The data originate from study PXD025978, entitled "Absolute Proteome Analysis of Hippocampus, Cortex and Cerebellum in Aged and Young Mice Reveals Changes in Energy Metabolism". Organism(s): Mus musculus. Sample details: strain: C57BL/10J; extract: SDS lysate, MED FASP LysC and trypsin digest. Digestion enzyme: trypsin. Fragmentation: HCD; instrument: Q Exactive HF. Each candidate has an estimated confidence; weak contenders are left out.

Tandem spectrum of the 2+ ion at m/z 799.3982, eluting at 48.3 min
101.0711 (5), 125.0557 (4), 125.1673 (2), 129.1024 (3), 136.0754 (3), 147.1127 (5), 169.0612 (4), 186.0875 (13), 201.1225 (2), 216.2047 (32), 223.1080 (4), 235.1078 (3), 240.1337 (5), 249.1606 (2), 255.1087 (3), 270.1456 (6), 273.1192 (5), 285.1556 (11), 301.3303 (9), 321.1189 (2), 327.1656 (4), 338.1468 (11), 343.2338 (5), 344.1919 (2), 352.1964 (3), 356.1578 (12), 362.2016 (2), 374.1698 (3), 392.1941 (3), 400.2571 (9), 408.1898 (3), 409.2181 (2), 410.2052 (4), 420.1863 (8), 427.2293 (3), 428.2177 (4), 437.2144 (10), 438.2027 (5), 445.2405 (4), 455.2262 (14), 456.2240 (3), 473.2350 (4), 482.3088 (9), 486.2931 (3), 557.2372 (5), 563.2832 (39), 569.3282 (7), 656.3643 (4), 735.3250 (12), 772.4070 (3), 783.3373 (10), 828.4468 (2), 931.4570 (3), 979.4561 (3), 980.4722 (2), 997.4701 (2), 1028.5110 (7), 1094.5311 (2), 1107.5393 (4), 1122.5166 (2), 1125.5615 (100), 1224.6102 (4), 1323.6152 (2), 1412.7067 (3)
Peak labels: 147.11 -> y1 +K, 343.23 -> y3 +PV, 569.33 -> y5 +PE, 656.36 -> y6 +S, 828.45 -> y8 +TA, 931.46 -> y9 +C, 1028.51 -> y10 +P, 1125.56 -> y11 +P, 563.28 -> y11++, 1412.71 -> y14 +STV, 186.09 -> b2 +GQ, 273.12 -> b3 +S, 374.17 -> b4 +T, 473.24 -> b5 +V, 129.10 -> y1-H2O, 169.06 -> b2-NH3, 255.11 -> b3-H2O, 356.16 -> b4-H2O, 455.23 -> b5-H2O, 445.24 -> a5, 201.12 -> int(TV), 557.24 -> int(PPCTAS), 101.07 -> Imm-Q
Proposed peptide: GQSTVPPCTASPEPVK
ID confidence: 99%
Mods: none
Elemental formula: C68H112N18O24S
Theoretical neutral mass: 1596.7818 Da
Explained intensity: 53%
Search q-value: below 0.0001
Source protein: Microtubule-associated protein 4 (Map4, P27546)
Location: 588-603
Taxon: Mus musculus
Order not fixed by the main ion series: G1-Q2, T9-A10, P12-E13, P14-V15